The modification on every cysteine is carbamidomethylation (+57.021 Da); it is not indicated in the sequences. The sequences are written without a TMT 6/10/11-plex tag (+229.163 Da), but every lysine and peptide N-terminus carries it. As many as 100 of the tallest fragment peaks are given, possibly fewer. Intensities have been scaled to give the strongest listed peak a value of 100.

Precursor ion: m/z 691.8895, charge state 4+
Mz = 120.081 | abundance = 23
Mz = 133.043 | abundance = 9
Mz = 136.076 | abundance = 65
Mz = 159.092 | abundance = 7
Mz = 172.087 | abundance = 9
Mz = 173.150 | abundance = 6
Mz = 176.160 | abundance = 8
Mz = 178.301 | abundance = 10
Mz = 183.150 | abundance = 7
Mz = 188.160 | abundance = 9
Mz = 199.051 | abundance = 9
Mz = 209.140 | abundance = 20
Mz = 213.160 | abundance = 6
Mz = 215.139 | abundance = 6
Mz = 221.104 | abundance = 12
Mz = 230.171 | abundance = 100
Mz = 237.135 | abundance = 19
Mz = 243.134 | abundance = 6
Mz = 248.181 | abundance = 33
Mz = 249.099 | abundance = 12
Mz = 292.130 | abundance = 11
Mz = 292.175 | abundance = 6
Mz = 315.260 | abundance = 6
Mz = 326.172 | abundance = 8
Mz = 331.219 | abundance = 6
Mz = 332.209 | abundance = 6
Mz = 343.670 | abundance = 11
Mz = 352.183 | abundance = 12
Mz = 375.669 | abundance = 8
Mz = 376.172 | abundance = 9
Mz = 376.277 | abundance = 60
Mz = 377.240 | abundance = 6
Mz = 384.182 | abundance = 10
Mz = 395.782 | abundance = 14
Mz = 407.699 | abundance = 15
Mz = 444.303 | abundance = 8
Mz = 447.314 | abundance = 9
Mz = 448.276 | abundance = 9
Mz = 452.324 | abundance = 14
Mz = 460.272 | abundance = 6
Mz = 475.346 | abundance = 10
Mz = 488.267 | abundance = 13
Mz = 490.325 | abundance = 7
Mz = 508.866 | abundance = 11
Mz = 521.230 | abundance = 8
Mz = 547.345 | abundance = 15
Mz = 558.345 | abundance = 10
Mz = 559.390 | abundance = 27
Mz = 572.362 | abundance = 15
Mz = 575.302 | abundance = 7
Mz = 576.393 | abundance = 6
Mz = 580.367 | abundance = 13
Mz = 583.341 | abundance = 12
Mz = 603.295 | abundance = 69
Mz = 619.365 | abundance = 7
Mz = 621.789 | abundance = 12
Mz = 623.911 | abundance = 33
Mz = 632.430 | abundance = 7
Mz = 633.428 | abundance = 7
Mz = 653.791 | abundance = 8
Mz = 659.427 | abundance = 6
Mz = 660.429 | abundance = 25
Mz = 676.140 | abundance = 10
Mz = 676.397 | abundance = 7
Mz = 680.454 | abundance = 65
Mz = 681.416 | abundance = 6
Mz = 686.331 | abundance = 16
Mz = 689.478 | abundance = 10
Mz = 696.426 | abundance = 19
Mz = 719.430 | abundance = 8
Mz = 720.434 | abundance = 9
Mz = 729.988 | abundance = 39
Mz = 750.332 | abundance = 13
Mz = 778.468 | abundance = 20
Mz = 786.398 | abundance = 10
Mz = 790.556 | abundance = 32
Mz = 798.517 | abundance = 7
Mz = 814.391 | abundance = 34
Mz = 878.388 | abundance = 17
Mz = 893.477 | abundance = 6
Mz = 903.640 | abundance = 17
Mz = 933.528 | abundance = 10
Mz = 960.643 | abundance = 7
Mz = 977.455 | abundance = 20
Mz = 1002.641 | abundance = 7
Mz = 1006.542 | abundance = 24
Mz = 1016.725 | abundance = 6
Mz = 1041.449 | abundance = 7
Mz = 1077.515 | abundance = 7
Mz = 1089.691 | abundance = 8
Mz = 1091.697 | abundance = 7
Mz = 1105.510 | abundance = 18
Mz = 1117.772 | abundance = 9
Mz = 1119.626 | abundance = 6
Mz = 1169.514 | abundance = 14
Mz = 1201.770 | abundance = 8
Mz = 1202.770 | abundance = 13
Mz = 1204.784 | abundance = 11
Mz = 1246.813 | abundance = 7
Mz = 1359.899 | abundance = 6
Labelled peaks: 136.076: Y immonium; 230.171: intact tag; 376.277: y1; 395.782: y3++; 452.324: y4++; 460.272: a3; 488.267: b3; 508.866: y5++; 559.390: y6++; 575.302: a4; 603.295: b4; 623.911: y7++; 653.791: b9++; 680.454: y8++; 686.331: b5-CH4SO; 729.988: y9++; 750.332: b5; 790.556: y3; 798.517: y10++; 814.391: b6-CH4SO; 878.388: b6; 903.640: y4; 977.455: b7-CH4SO; 1016.725: y5; 1041.449: b7; 1105.510: b8-CH4SO; 1117.772: y6; 1169.514: b8; 1246.813: y7; 1359.899: y8
Putative IDs:
  GSNDM(ox)QYQHVIETLIGKK | 0.99
Modified residues: oxidation on M5
Elemental formula: C113[13C]12H205N28[15N]3O36S
Monoisotopic mass: 2763.5198 Da
Precursor mass error: +3.3 ppm
Matched intensity: 51%
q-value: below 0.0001
Taxon: Mus musculus
Measured neutral mass: 2763.529 Da
Order taken from the database: G1-N3, G16-K17

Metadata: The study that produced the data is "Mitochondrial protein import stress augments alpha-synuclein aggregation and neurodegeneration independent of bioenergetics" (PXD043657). The sample was obtained from Mus musculus. Sample details: material: spinal cord, Triton X-100 insoluble fraction; extract: 0.5% Triton X-100 insoluble fraction. Cleaved with trypsin. Tandem mass spectra were obtained on Orbitrap Fusion Lumos.